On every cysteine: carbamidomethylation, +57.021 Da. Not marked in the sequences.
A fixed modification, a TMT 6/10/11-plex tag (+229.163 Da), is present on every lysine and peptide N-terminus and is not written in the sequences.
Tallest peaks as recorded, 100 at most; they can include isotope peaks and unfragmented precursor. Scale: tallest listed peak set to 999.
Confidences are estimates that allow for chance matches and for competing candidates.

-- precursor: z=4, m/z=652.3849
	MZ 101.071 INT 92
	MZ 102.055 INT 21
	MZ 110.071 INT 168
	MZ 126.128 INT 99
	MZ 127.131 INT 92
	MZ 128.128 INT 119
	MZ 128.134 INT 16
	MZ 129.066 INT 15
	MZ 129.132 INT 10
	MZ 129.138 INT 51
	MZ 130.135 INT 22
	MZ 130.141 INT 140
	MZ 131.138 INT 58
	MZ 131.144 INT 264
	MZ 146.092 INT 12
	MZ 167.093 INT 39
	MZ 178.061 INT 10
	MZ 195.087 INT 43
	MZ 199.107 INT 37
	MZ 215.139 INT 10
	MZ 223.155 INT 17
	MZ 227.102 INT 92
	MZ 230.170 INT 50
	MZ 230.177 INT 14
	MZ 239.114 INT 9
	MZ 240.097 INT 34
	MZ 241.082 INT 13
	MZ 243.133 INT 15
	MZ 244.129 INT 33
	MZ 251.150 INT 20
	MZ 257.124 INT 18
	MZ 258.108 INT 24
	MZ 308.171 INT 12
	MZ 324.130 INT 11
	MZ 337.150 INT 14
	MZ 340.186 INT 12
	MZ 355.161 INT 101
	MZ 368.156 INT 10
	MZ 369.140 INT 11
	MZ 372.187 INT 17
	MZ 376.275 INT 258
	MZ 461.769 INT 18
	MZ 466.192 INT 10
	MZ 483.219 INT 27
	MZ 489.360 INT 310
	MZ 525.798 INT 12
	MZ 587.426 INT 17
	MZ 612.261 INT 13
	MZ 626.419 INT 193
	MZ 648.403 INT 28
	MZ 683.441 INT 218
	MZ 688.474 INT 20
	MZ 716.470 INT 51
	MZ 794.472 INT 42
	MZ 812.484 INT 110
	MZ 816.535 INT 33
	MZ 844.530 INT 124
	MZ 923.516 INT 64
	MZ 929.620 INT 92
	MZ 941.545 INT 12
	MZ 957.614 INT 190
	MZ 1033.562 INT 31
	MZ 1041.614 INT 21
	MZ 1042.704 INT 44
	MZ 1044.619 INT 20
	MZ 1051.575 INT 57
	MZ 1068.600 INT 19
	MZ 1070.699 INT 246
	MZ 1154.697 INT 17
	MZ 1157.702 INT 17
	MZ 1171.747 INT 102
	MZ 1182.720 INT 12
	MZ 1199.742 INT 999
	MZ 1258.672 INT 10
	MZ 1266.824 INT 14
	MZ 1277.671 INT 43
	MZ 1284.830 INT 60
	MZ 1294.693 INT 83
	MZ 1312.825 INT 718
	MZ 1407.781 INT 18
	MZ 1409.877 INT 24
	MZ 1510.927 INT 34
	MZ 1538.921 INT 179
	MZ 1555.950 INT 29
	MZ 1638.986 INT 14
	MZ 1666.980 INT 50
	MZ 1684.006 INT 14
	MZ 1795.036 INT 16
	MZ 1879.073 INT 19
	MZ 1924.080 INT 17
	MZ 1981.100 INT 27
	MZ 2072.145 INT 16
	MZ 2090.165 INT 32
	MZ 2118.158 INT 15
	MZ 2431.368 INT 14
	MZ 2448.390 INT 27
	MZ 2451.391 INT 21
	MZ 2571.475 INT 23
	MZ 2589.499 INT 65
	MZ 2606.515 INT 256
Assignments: y1 +K = 376.275; y2 +L = 489.360; y3 +H = 626.419; y4 +G = 683.441; y5 +E = 812.484; y7 +QQ = 1068.600; y9 +PE = 1294.693; y10 +L = 1407.781; b1 +K = 587.426; b2 +E = 716.470; b3 +Q = 844.530; b4 +L = 957.614; b5 +L = 1070.699; b6 +E = 1199.742; b7 +L = 1312.825; b8 +P = 1409.877; b9 +E = 1538.921; b10 +Q = 1666.980; b11 +Q = 1795.036; b12 +E = 1924.080; b13 +G = 1981.100; b14 +H = 2118.158; y5-H2O = 794.472; y6-NH3 = 923.516; y6-H2O++ = 461.769; y7-NH3 = 1051.575; y7-H2O++ = 525.798; y9-NH3 = 1277.671; b6-NH3 = 1182.720; b7-NH3++ = 648.403; a2 = 688.474; a3 = 816.535; a4 = 929.620; a5 = 1042.704; a6 = 1171.747; a7 = 1284.830; a9 = 1510.927; a10 = 1638.986; a14 = 2090.165; parent = 2606.515; GH-CO internal = 167.093; GH internal = 195.087; PE-CO internal = 199.107; LE-CO internal = 215.139; HL-CO internal = 223.155; PE internal = 227.102; EQ-H2O internal = 240.097; LE internal = 243.133; HL internal = 251.150; QQ internal = 257.124; EQ internal = 258.108; GHL internal = 308.171; EGH internal = 324.130; PEQ-H2O internal = 337.150; ELP internal = 340.186; PEQ internal = 355.161; PEQQ internal = 483.219; PEQQE internal = 612.261; imm Q = 101.071; imm E = 102.055; imm H = 110.071; cleaved tag = 230.170; tag reporter = 126.128; tag reporter = 127.131; tag reporter = 128.128; tag reporter = 128.134; tag reporter = 129.132; tag reporter = 129.138; tag reporter = 130.135; tag reporter = 130.141; tag reporter = 131.138; tag reporter = 131.144
Peptide: KEQLLELPEQQEGHLK
Conf.: secure, 99%
PTMs: only the fixed ones; Chemical formula: C108[13C]12H199N26[15N]3O34; Monoisotopic mass: 2605.5048 Da; Bond coverage: 15 of 15; Protein: Involucrin (IVL, P07476); Position in protein: 149-164; Residues whose order the peaks leave open: none

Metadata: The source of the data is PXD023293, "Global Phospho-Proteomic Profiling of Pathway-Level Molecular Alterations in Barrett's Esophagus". In terms of species, the sample is from Homo sapiens. Conditions of this sample: material: esophageal biopsy; multiplexed: Barrett's esophagus, paired adjacent normal and non-Barrett's control biopsies. Cleavage enzyme: trypsin. The instrument was Q Exactive HF-X. Where isotope peaks gave a fragment's charge, it was converted to its singly charged m/z.